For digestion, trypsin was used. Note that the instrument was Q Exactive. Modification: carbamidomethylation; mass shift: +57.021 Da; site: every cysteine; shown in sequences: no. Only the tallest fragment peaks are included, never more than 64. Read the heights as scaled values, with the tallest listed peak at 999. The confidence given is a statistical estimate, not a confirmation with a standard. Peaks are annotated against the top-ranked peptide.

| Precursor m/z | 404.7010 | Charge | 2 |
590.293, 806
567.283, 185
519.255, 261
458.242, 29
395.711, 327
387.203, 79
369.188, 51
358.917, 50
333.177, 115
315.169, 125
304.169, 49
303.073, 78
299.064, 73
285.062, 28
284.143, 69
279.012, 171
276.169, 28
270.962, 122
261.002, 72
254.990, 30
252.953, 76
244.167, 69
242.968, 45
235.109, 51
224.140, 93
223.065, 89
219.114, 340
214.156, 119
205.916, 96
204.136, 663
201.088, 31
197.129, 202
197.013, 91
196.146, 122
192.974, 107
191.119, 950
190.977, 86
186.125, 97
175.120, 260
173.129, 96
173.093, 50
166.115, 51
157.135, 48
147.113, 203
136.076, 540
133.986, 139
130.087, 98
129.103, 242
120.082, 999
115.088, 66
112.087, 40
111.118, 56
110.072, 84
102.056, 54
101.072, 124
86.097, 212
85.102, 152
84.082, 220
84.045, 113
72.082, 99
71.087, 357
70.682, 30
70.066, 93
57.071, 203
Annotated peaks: y1 (175.120) | y2 (276.169) | y4 (519.255) | y5 (590.293) | y6^2 (369.188) | b2 (219.114) | y3-NH3 (387.203) | a2 (191.119) | imm Q-NH3 (84.045) | imm Q (101.072) | imm R-NH3 (112.087) | imm F (120.082)
Best hit: AFADQTR 0.98
Mods: none
Calculated mass: 807.3875 Da
Precursor mass error: -0.1 ppm
Cleavages seen: 5 of 6
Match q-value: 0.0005
Precursor neutral mass: 807.387 Da